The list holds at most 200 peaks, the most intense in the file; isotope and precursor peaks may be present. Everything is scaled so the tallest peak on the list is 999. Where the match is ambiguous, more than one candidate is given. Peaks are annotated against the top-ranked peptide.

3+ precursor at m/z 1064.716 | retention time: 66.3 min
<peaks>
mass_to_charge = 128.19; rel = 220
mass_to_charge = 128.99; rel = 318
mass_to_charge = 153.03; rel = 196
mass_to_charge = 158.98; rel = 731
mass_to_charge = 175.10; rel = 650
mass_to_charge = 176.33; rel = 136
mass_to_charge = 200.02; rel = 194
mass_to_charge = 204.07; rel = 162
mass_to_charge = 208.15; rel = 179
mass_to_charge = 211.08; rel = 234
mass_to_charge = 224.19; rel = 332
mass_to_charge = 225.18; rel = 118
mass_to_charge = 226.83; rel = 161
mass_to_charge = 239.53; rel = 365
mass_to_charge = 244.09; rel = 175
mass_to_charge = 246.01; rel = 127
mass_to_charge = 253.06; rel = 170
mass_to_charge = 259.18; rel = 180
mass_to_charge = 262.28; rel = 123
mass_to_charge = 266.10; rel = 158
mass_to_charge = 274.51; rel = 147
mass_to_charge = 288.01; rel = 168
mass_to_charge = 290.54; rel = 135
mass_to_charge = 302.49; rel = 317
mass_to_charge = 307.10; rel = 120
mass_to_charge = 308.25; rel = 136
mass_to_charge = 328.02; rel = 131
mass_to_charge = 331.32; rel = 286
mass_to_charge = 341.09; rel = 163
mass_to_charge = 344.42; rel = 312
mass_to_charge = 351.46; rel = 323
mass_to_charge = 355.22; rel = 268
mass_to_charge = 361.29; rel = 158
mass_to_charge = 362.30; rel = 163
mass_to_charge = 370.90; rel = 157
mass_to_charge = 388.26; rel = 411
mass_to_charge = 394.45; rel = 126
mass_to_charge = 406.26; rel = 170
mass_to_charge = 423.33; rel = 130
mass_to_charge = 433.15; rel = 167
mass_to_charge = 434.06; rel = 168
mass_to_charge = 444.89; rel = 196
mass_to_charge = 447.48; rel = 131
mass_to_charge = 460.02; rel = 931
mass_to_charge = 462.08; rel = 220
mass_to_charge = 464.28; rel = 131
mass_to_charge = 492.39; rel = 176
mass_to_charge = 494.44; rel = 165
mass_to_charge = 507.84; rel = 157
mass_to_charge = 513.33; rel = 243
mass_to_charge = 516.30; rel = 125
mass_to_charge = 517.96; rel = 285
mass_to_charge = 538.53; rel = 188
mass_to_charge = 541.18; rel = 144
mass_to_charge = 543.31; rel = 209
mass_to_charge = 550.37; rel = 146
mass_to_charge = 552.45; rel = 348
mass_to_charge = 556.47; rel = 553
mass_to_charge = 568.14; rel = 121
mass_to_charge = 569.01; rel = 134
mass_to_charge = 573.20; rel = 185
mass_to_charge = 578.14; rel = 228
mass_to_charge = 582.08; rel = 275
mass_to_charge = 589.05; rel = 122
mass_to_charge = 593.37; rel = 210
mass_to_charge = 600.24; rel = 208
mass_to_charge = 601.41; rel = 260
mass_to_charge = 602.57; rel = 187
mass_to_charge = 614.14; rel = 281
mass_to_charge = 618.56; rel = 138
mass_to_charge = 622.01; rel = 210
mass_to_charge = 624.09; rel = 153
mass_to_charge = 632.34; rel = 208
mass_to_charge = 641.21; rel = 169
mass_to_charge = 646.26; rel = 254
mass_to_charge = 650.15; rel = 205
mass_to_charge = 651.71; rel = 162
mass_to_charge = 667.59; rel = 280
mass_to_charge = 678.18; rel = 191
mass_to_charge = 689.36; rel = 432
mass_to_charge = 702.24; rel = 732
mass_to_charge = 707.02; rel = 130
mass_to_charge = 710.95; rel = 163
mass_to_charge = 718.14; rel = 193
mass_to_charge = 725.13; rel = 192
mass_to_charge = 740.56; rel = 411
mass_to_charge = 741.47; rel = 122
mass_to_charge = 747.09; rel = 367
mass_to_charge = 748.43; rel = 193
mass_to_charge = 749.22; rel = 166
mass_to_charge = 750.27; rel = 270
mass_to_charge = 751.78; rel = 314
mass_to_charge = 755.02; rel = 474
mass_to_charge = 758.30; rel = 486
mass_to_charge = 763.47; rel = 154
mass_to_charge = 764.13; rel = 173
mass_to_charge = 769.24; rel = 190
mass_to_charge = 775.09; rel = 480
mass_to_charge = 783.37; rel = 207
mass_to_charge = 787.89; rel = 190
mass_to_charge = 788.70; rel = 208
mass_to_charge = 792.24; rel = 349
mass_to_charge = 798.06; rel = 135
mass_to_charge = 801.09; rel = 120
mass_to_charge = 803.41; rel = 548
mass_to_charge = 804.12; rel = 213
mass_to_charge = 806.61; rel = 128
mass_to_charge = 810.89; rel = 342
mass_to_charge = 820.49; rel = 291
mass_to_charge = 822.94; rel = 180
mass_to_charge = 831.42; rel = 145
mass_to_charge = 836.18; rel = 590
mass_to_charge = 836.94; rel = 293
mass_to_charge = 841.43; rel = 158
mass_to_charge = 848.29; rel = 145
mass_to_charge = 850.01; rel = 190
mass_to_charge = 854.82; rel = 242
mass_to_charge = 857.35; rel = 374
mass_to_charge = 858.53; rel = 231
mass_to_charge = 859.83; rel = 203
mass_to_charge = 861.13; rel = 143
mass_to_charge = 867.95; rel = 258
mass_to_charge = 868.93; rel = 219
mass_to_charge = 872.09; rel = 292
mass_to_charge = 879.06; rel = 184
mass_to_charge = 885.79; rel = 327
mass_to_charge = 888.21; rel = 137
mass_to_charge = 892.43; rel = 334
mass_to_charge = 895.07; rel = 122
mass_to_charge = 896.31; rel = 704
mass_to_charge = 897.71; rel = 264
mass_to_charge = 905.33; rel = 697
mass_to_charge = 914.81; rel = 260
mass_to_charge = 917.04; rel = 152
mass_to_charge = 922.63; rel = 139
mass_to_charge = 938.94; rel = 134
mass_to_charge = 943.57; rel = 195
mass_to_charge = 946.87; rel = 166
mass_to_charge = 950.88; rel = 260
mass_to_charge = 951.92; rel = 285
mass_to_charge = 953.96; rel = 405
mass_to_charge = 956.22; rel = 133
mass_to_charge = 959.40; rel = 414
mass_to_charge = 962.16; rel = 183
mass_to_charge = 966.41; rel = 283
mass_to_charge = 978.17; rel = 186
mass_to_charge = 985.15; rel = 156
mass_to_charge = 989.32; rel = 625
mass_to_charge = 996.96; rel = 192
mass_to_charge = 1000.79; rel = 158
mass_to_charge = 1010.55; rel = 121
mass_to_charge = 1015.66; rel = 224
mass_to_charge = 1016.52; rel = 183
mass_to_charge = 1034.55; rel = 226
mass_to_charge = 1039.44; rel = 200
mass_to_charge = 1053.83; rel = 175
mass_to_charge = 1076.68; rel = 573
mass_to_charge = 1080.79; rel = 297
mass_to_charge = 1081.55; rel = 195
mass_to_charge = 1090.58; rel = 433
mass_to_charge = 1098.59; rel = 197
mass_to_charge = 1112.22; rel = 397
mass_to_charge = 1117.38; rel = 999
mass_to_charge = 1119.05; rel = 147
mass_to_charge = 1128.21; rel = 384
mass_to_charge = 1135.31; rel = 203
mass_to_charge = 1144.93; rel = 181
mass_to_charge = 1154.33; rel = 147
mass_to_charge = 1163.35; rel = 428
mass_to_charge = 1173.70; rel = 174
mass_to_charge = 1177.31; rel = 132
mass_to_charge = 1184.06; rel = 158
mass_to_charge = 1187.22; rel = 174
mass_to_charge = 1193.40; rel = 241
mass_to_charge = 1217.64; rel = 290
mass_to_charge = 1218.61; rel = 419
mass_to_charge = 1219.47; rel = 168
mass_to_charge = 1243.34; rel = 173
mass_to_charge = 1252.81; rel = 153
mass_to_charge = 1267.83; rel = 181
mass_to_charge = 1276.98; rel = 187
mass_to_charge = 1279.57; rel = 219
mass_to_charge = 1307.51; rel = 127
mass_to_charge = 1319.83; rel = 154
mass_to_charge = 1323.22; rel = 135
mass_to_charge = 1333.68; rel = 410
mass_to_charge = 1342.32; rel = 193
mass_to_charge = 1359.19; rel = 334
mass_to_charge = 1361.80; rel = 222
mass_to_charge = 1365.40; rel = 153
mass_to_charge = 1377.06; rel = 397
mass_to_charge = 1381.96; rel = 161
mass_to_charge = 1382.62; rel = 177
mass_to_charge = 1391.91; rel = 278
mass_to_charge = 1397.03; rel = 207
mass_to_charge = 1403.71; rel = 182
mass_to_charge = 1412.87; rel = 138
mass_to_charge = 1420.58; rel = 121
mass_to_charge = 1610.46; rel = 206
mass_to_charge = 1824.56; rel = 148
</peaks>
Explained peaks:
y1 +R	175.10
y3 +ER	460.02
y4 +E	589.05
y5 +E	718.14
y6 +G	775.09
y6²⁺	388.26
y11	1420.58
y22²⁺	1381.96
b8	917.04
b17²⁺	1015.66
b19²⁺ +EE	1144.93
a2	158.98
Suggested sequence: DAQDNDEEEEEGES(+79.97)DEEEEEGEEERR (90%)
Elemental formula: C117H175N34O69P
Theoretical neutral mass: 3191.0968 Da
Matched intensity: 9%
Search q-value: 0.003
Protein match: Transcription initiation factor TFIID subunit 2 (TAF2, P23255)
Position in protein: 305-330
Organism: Saccharomyces cerevisiae
Order not shown by the fragments: D1-D4, N5-E8, E9-D15, E24-R25

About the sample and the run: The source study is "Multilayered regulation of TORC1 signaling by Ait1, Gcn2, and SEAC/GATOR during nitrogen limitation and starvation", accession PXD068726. The sample under study is from Saccharomyces cerevisiae. The digesting enzyme was trypsin. The mass spectrometer was Orbitrap Fusion Lumos. Fragment tolerance: 0.5 m/z.